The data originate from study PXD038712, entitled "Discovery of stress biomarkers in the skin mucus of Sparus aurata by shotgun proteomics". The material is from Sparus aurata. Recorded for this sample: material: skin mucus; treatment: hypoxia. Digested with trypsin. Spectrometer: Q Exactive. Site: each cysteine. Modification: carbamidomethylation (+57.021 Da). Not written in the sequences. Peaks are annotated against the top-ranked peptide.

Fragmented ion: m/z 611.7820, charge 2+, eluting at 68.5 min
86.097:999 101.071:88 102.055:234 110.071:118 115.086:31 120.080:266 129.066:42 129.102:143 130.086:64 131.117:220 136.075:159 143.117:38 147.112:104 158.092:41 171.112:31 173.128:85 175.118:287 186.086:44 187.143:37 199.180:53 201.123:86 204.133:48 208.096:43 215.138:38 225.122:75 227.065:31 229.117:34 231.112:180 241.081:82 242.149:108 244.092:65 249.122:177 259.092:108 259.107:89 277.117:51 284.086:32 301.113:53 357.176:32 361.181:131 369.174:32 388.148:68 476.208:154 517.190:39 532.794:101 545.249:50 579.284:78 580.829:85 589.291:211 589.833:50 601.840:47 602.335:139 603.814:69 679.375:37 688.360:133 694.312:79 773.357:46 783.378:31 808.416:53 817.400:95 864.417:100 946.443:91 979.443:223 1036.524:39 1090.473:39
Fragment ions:
86.097	imm(L/I)
102.055	a(1)
120.080	imm(F)
158.092	y(1)-NH3
175.118	y(1)
201.123	internal EV-CO
229.117	internal EV
241.081	internal EE-H2O
249.122	a(2)
259.092	internal EE
259.107	b(2)-H2O
277.117	b(2)
361.181	y(3)
388.148	b(3)-H2O
476.208	y(4)
517.190	b(4)-H2O
589.291	y(5)
688.360	y(6)
817.400	y(7)
946.443	y(8)
First choice: EFEEVIDADR [very strong, 99%]
Elemental formula: C52H79N13O21 | Calculated mass: 1221.5513 Da | Bonds covered: 7 of 9 | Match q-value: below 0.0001 | Protein match: 45 kDa calcium-binding protein (SDF4, A0A671TYE4) | Residues: 280-289 | Species: Sparus aurata | Measured neutral mass: 1221.549 Da | Residues whose order the peaks leave open: E1-F2, A8-D9
Likely also present: LQDGLDQFER (2+, m/z 610.80): b(2) 242.149, b(3) 357.176, y(4) 579.284, y(5) 694.312, y(7) 864.417, y(8) 979.443